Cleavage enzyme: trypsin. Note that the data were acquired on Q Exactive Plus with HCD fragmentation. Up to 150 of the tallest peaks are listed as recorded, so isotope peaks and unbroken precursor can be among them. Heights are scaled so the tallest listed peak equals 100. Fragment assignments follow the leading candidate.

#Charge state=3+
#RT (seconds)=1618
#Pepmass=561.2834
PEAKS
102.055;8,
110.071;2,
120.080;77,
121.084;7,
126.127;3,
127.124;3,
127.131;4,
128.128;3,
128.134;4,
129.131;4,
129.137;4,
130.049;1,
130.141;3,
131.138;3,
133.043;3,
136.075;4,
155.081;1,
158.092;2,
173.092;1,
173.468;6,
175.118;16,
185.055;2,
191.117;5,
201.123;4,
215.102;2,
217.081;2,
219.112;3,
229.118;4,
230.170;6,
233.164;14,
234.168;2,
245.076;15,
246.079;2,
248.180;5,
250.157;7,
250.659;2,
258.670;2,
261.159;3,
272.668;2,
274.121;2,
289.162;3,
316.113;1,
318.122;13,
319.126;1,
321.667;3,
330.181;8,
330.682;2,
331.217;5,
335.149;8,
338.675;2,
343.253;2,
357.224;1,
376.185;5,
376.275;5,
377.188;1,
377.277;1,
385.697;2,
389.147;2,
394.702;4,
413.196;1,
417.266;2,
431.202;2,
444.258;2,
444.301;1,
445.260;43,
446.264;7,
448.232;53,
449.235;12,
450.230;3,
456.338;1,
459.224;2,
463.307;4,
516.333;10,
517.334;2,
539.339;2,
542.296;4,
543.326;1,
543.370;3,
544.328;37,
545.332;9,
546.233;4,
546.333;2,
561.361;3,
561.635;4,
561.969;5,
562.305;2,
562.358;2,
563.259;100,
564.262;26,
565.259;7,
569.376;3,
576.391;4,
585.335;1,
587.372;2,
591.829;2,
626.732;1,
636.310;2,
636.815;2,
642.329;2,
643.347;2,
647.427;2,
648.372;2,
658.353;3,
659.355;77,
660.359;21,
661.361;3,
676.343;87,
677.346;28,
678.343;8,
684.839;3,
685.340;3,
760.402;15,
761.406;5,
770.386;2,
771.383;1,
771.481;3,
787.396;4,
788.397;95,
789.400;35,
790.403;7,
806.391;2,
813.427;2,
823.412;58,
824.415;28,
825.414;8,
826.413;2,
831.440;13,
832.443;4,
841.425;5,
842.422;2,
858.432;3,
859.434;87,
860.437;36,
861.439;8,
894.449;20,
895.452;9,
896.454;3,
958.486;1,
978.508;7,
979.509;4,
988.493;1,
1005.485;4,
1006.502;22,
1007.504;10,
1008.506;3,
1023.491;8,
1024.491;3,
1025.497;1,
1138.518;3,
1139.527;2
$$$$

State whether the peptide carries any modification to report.
Affirmative: a TMT 6/10/11-plex tag on the N-terminus and carbamidomethylation on C11.

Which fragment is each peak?
175.118: y1, 335.149: y2, 448.232: y3, 563.259: y4, 676.343: y5, 338.675: y5^2, 823.412: y6, 894.449: y7, 1023.491: y8, 1138.518: y9, 331.217: b1, 445.260: b2, 544.328: b3, 659.355: b4, 788.397: b5, 859.434: b6, 1006.502: b7, 158.092: y1-NH3, 318.122: y2-NH3, 431.202: y3-NH3, 546.233: y4-NH3, 806.391: y6-NH3, 1005.485: y8-H2O, 642.329: b4-NH3, 770.386: b5-H2O, 841.425: b6-H2O, 988.493: b7-H2O, 417.266: a2, 516.333: a3, 760.402: a5, 831.440: a6, 978.508: a7, 191.117: internal AF-CO, 201.123: internal ID-CO, 215.102: internal VD, 217.081: internal DE-CO, 219.112: internal AF, 229.118: internal ID, 233.164: internal FI-CO, 245.076: internal DE, 261.159: internal FI, 274.121: internal LC[Carbamidomethyl], 316.113: internal DEA, 376.185: internal FID, 389.147: internal DLC[Carbamidomethyl], 102.055: E immonium, 120.080: F immonium, 133.043: C(cam) immonium, 230.170: tag ion, 126.127: reporter, 127.124: reporter, 127.131: reporter, 128.128: reporter, 128.134: reporter, 129.131: reporter, 129.137: reporter, 130.141: reporter, 131.138: reporter, 121.084: F immonium 13C, 234.168: internal FI-CO 13C, 246.079: internal DE 13C, 319.126: y2-NH3 13C, 377.188: internal FID 13C, 446.264: b2 13C, 449.235: y3 13C, 517.334: a3 13C, 545.332: b3 13C, 546.333: b3 13C2, 564.262: y4 13C, 660.359: b4 13C, 661.361: b4 13C2, 677.346: y5 13C, 678.343: y5 13C2, 761.406: a5 13C, 771.383: b5-H2O 13C, 789.400: b5 13C, 790.403: b5 13C2, 824.415: y6 13C, 825.414: y6 13C2, 826.413: y6 13C3, 832.443: a6 13C, 842.422: b6-H2O 13C, 860.437: b6 13C, 861.439: b6 13C2, 895.452: y7 13C, 896.454: y7 13C2, 979.509: a7 13C, 1007.504: b7 13C, 1008.506: b7 13C2, 1024.491: y8 13C, 1025.497: y8 13C2, 1139.527: y9 13C

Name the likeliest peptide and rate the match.
[TMT6plex]-TNVDEAFIDLC[Carbamidomethyl]R
Conf.: 99%

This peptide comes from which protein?
Putative GTP-binding protein (CTHT_0013010, G0S1B5, Chaetomium thermophilum), residues 151 to 162.

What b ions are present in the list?
b1, b2, b3, b4, b5, b6 and b7.

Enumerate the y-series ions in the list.
y1, y2, y3, y4, y5, y6, y7, y8 and y9.

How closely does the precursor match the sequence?
Error in ppm: -3.6 (calculated m/z 561.2854).